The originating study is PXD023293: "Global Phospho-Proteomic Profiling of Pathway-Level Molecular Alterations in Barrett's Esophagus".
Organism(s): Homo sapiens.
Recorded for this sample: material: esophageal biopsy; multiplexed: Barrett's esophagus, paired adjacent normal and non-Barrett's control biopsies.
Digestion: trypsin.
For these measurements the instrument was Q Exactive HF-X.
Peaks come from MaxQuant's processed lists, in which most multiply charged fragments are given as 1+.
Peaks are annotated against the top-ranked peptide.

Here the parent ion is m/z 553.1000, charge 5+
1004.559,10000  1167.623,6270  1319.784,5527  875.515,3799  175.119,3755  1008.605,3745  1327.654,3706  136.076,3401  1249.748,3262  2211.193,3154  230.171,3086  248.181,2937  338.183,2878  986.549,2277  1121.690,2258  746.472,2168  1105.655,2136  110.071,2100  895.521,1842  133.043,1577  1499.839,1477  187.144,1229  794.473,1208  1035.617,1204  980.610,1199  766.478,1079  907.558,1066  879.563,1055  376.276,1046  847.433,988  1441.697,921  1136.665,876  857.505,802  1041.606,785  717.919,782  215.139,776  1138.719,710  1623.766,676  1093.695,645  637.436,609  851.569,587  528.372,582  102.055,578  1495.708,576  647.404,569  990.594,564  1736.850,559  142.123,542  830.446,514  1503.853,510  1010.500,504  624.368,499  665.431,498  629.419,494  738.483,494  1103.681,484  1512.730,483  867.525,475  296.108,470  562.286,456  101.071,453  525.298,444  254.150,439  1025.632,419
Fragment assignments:
| m/z | ion |
|---|---|
| 175.119 | y1 +R |
| 647.404 | y3 +K(tmt)D |
| 746.472 | y4 +V |
| 875.515 | y5 +E |
| 1004.559 | y6 +E |
| 1167.623 | y7 +Y |
| 1327.654 | y8 +C(cam) |
| 1441.697 | y9 +N |
| 1512.730 | y10 +A |
| 1010.500 | y14^2 |
| 215.139 | b2 +LT |
| 879.563 | b6 |
| 1008.605 | b7 +E |
| 1121.690 | b8 +L |
| 1249.748 | b9 +Q |
| 717.919 | b11^2 +AN |
| 857.505 | y5-H2O |
| 986.549 | y6-H2O |
| 1495.708 | y10-NH3 |
| 1623.766 | y11-NH3 |
| 1736.850 | y12-NH3 |
| 254.150 | b3-H2O |
| 990.594 | b7-H2O |
| 1103.681 | b8-H2O |
| 187.144 | a2 |
| 851.569 | a6 |
| 980.610 | a7 |
| 1093.695 | a8 |
| 528.372 | int(GIK(tmt)) |
| 624.368 | int(K(tmt)HE) |
| 629.419 | int(TGIK(tmt)) |
| 665.431 | int(GIK(tmt)H) |
| 101.071 | imm Q |
| 102.055 | imm E |
| 110.071 | imm H |
| 133.043 | imm C(cam) |
| 136.076 | imm Y |
| 230.171 | cleaved tag |
Best match: LTGIK(tmt)HELQANC(cam)YEEVK(tmt)DR (prob. 99%)
Monoisotopic mass: 2760.4634 Da
Intensity explained: 67%
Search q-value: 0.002
Organism: Homo sapiens
Precursor neutral mass: 2760.464 Da
Stretches of unproven order: L1-T2, G3-K5, K17-D18